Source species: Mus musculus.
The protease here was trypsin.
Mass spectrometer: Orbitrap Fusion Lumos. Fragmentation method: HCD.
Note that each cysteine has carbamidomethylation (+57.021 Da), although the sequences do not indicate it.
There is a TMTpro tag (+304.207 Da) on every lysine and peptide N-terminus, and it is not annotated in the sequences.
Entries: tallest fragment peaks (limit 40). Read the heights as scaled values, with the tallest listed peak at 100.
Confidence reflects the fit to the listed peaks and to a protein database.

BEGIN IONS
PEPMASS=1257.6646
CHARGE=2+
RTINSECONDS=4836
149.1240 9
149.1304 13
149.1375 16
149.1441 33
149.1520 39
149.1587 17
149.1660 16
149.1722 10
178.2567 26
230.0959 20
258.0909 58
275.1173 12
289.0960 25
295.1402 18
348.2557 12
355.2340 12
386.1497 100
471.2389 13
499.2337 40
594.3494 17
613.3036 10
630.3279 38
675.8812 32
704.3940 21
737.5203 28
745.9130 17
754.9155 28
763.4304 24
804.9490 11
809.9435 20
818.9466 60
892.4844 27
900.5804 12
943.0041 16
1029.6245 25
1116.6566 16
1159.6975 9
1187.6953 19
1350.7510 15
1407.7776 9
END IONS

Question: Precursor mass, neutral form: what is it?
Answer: 2513.315 Da, obtained as 2 × (m/z − 1.00728).

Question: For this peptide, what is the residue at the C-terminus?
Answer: Leucine or isoleucine, L/I.

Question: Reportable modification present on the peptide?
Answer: Modifications to report: none.

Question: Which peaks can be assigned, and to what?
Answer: 355.2340 = y3-H2O, 386.1497 = int. PCQ, 499.2337 = int. PCQL, 613.3036 = y5-NH3, 630.3279 = y5, 737.5203 = b1, 745.9130 = b8-H2O++, 754.9155 = b8++, 809.9435 = b9-H2O++, 818.9466 = b9++, 892.4844 = b10++, 900.5804 = b2, 943.0041 = b11++, 1029.6245 = b3, 1116.6566 = b4, 1159.6975 = a5, 1187.6953 = b5, 1350.7510 = b6, 1407.7776 = b7

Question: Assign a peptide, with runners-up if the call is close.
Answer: KYESAYGTQFTPCQLL 0.99

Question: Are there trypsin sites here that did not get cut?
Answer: Yes, 1: after K1.